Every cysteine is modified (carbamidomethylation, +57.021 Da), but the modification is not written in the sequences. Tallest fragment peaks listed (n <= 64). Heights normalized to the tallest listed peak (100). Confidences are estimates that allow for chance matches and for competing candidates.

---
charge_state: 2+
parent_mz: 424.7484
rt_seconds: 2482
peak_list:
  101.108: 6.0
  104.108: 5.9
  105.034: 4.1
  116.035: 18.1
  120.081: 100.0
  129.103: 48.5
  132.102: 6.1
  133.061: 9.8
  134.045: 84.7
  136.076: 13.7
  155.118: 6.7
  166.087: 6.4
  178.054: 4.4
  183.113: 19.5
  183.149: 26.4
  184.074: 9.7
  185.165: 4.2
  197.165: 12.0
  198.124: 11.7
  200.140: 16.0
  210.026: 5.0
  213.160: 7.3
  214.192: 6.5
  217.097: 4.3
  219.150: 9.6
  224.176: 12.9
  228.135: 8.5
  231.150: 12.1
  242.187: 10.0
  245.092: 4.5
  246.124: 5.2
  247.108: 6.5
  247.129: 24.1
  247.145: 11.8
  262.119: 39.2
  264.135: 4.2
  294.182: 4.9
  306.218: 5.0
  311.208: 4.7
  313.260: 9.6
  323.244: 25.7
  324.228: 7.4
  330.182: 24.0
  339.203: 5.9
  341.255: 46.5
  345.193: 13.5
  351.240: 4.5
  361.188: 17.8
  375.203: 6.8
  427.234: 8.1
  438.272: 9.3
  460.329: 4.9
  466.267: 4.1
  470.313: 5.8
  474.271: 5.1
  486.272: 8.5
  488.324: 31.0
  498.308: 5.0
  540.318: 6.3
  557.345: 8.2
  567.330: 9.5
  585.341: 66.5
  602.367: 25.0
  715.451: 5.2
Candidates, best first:
1. KLVFNLD	0.99
Precursor mass error: +2.2 ppm | Bonds covered: 5 of 6 | Residues whose order the peaks leave open: K1-L2
Fragment matches: 101.108 -> a1; 116.035 -> y1-18; 120.081 -> F immonium; 134.045 -> y1; 185.165 -> internal-LV-28; 200.140 -> internal-NL-28; 213.160 -> internal-LV; 214.192 -> a2; 219.150 -> internal-VF-28; 224.176 -> b2-18; 228.135 -> internal-NL; 242.187 -> b2; 247.129 -> y2; 247.145 -> internal-VF; 262.119 -> internal-FN; 313.260 -> a3; 323.244 -> b3-18; 324.228 -> b3-17; 341.255 -> b3; 361.188 -> internal-VFN; 375.203 -> internal-FNL; 460.329 -> a4; 470.313 -> b4-18; 474.271 -> internal-LVFN; 488.324 -> b4; 585.341 -> b5-17; 602.367 -> b5; 715.451 -> b6

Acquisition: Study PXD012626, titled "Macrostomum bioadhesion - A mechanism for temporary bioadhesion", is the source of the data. The sample was taken from Macrostomum lignano. Conditions of this sample: strain: DV1; material: tail tissue; extract: deglycosylated. The proteins were cleaved with Lys-N. Mass spectrometer Q Exactive, fragmentation HCD.